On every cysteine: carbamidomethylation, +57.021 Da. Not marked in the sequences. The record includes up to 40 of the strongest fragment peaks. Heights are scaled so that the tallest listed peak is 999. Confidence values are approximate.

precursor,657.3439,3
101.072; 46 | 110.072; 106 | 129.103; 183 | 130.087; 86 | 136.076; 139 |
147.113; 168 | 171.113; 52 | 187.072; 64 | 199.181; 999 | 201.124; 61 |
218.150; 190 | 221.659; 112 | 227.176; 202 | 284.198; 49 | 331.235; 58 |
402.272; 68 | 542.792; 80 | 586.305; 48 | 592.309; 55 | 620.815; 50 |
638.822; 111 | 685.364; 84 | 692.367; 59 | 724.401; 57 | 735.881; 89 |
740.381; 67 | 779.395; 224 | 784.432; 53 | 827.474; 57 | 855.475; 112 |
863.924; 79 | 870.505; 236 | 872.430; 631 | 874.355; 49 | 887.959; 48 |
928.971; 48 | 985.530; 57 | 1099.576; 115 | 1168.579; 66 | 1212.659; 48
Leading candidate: LIGESSGNLNDPNKEALAK (very strong, 99%)
Formula: C83H140N24O31
Monoisotopic mass: 1969.0116 Da
Precursor error: -0.9 ppm
Explained intensity: 74%
Bonds covered: 14 of 18
Protein match: Ras GTPase-activating-like protein IQGAP1 (IQGAP1, P46940)
Taxon: Homo sapiens
Neutral mass: 1969.010 Da
Marked peaks:
101.072; 46 <n/a> | 110.072; 106 <n/a> | 129.103; 183 <y1-H2O> | 130.087; 86 <y1-NH3> | 136.076; 139 <n/a> |
147.113; 168 <y1> | 171.113; 52 <internal IG> | 187.072; 64 <internal GE> | 199.181; 999 <a2> | 201.124; 61 <y2-NH3> |
218.150; 190 <y2> | 221.659; 112 <n/a> | 227.176; 202 <b2> | 284.198; 49 <b3> | 331.235; 58 <y3> |
402.272; 68 <y4> | 542.792; 80 <n/a> | 586.305; 48 <n/a> | 592.309; 55 <n/a> | 620.815; 50 <n/a> |
638.822; 111 <n/a> | 685.364; 84 <n/a> | 692.367; 59 <y13²⁺> | 724.401; 57 <n/a> | 735.881; 89 <y14²⁺> |
740.381; 67 <n/a> | 779.395; 224 <y15²⁺> | 784.432; 53 <n/a> | 827.474; 57 <n/a> | 855.475; 112 <n/a> |
863.924; 79 <y17-NH3²⁺> | 870.505; 236 <y8> | 872.430; 631 <y17²⁺> | 874.355; 49 <n/a> | 887.959; 48 <n/a> |
928.971; 48 <y18²⁺> | 985.530; 57 <y9> | 1099.576; 115 <y10> | 1168.579; 66 <n/a> | 1212.659; 48 <y11>

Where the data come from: The sample is from Homo sapiens. The sample: material: kidney tissue; method: LC-MS/MS, Q Exactive HF. The method of fragmentation was HCD.